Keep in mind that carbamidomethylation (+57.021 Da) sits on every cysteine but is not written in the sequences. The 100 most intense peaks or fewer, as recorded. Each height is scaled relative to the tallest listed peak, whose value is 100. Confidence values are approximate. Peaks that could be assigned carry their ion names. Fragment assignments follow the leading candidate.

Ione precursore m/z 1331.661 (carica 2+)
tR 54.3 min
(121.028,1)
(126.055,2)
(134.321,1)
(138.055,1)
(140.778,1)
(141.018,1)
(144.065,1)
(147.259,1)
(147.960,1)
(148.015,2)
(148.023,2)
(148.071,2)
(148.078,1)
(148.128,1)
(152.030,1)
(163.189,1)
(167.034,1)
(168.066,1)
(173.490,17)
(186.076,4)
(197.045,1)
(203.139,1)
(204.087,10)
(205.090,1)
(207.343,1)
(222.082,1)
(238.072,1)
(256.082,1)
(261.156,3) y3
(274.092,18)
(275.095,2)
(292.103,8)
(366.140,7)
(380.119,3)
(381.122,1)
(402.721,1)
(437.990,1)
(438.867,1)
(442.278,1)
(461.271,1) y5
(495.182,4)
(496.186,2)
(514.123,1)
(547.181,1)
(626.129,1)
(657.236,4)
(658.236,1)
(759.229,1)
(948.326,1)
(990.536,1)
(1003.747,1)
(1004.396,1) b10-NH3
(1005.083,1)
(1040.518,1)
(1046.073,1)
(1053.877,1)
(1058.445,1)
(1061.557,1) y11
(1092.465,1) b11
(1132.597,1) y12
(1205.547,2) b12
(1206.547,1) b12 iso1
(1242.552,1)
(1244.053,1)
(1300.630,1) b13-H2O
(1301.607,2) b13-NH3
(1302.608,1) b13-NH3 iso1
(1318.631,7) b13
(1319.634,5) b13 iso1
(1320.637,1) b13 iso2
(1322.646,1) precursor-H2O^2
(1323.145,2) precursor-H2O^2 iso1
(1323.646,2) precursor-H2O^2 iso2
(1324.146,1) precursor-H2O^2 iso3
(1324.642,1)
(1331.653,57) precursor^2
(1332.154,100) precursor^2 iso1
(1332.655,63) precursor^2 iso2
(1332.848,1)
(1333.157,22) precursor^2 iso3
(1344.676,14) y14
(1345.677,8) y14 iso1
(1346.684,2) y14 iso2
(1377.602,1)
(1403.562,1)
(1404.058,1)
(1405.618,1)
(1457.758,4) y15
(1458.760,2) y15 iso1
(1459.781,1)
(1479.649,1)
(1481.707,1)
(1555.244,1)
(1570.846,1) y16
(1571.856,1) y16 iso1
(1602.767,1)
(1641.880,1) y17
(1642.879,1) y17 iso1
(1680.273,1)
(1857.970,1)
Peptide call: NGDSGM(+31.99)LVNTALLPDAANSNITSIGGK
Reliability: 0.35
Other possibilities: none

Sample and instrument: Protease for the digest: trypsin. Acquisition: HCD on Orbitrap Fusion.